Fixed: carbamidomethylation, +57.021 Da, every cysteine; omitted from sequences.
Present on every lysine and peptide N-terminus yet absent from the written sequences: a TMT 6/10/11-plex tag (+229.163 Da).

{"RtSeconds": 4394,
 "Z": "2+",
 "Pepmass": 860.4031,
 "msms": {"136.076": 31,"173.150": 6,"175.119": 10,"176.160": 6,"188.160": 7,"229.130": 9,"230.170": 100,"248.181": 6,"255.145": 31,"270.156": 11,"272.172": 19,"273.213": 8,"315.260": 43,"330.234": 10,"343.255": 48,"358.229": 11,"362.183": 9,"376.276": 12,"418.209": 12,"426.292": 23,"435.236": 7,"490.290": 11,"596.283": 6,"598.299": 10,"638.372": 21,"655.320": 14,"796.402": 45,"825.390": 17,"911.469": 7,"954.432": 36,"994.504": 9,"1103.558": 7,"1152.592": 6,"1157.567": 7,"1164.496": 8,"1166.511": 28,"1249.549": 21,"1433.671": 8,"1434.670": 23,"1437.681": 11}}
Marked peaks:
- 136.08: Y immonium
- 175.12: y_1
- 230.17: tag ion
- 255.15: y_2-NH3
- 272.17: y_2
- 315.26: a_1
- 343.26: b_1
- 418.21: y_3-NH3
- 426.29: b_2-CH4SO
- 435.24: y_3
- 490.29: b_2
- 598.30: y_4
- 638.37: b_4-CH4SO
- 825.39: y_7-CH4SO
- 911.47: b_7-CH4SO
- 954.43: y_8-CH4SO
- 1166.51: y_10-CH4SO
Best hit: LM[+15.9949]PDEGSM[+15.9949]YYPR (99%)
Mods: oxidation on M2 and oxidation on M8 | Molecular formula: C72[13C]4H115N16[15N]O24S2 | Error: +4.0 ppm | Matched intensity: 63% | Backbone bonds with an ion: 6 of 11 | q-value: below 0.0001 | Protein: Ganglioside-induced differentiation-associated protein 1 (Gdap1, O88741) | Residues: 109-120 | Observed mass: 1718.792 Da | Residues the ladder does not order: P3-M8

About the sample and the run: Species: Mus musculus. Enzyme used for proteolysis: trypsin. Acquisition was done on Orbitrap Fusion Lumos.